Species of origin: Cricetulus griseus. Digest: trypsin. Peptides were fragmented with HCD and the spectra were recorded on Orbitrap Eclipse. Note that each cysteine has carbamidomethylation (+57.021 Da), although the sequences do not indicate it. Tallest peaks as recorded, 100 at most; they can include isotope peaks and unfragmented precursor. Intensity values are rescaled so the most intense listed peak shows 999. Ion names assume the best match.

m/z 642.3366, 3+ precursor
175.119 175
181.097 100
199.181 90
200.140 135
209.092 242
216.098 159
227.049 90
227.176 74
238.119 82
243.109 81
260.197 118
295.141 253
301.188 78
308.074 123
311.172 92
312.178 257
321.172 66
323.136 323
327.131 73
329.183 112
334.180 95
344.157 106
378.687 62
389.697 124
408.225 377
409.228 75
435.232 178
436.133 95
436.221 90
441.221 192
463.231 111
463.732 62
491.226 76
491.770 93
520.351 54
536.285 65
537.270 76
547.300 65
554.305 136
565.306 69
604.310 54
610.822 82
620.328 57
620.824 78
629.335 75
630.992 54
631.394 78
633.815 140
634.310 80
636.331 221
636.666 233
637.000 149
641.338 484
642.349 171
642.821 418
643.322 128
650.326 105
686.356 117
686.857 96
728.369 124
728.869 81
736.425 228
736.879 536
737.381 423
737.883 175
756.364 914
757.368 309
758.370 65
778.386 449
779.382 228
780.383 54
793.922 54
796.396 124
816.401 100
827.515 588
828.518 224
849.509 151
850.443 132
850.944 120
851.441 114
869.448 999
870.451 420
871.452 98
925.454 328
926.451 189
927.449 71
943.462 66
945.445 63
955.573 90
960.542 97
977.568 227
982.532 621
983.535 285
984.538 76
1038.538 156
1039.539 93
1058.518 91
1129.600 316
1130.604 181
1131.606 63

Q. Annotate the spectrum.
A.
175.12	y1
312.18	y2
441.22	y3
554.31	y4
321.17	y5^2+
756.36	y6
378.69	y6^2+
869.45	y7
435.23	y7^2+
982.53	y8
491.77	y8^2+
1129.60	y9
565.31	y9^2+
629.34	y10^2+
686.36	y11^2+
736.88	y12^2+
850.44	y15^2+
796.40	b8
943.46	b9
620.33	y10-H2O^2+
620.82	y10-NH3^2+
728.37	y12-NH3^2+
209.09	b2-NH3
323.14	b4-NH3
436.22	b5-NH3
536.29	b6-H2O
537.27	b6-NH3
650.33	b7-H2O
778.39	b8-H2O
925.45	b9-H2O
1038.54	b10-H2O
636.33	precursor-H2O^3+
199.18	internal LL-CO
216.10	internal TN
227.18	internal LL
243.11	internal NQ
311.17	internal ITN-H2O
329.18	internal ITN
344.16	internal TNQ
491.23	internal TNQF
636.67	precursor-H2O^3+ iso1
637.00	precursor-H2O^3+ iso2
686.86	y11^2+ iso1
728.87	y12-NH3^2+ iso1
737.38	y12^2+ iso1
737.88	y12^2+ iso2
757.37	y6 iso1
758.37	y6 iso2
779.38	b8-H2O iso1
780.38	b8-H2O iso2
850.94	y15^2+ iso1
851.44	y15^2+ iso2
870.45	y7 iso1
871.45	y7 iso2
926.45	b9-H2O iso1
927.45	b9-H2O iso2
983.54	y8 iso1
984.54	y8 iso2
1039.54	b10-H2O iso1
1130.60	y9 iso1
1131.61	y9 iso2

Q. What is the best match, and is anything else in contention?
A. QPGGITNQFLLDSLEHR
Chance of being right: 99%
Apparently also in the isolation window: CM(ox)QLTDFILK (2+, m/z 642.82): y2 260.20, b2 308.07, b3 436.13, y4 520.35, y6 736.43, y7 849.51, y8 977.57